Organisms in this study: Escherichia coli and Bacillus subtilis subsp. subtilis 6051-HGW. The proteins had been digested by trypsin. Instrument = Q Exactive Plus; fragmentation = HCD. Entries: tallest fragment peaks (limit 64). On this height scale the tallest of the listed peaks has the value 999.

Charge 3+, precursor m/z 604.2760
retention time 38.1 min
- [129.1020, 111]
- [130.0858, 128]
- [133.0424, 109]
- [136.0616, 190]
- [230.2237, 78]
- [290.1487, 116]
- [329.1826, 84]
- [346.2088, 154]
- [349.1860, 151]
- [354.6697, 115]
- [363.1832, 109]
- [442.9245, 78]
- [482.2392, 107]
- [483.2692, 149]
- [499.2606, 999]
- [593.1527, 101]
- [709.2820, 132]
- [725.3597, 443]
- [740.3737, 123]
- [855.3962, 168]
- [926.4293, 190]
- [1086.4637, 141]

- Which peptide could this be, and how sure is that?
  LRDNPEC(cam)ADQEHQAK, probability 0.99

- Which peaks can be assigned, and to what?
  y3 346.2088; y4 483.2692; y6 740.3737; y7 855.3962; y8 926.4293; y9 1086.4637; b4 499.2606; b6 725.3597; b6(2+) 363.1832; y1-H2O 129.1020; y1-NH3 130.0858; y3-NH3 329.1826; b4-NH3 482.2392; b5-NH3(2+) 290.1487; b6-NH3(2+) 354.6697; immonium C(cam) 133.0424

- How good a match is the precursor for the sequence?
  The calculated m/z comes out at 604.2761, for an error of -0.1 ppm.